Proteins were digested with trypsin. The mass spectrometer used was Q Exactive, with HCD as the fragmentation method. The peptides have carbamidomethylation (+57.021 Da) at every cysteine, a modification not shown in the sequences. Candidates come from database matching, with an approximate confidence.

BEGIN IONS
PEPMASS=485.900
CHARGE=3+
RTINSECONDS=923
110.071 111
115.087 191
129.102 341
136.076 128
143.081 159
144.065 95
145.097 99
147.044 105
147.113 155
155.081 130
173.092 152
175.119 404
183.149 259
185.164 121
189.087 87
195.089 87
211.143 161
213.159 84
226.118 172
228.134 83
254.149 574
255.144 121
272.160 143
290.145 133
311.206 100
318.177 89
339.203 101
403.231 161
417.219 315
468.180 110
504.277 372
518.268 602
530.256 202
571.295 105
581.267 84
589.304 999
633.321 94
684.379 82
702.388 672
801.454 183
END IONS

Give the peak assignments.
y_1 175.119 | y_4 504.277 | y_3 403.231 | y_2 290.145 | imm(H) 110.071 | b_5 468.180 | y_5 633.321 | a_2 189.087 | b_6 581.267

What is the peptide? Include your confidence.
DTGHGINQETIDR 0.99

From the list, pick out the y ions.
y1, y2, y3, y4 and y5.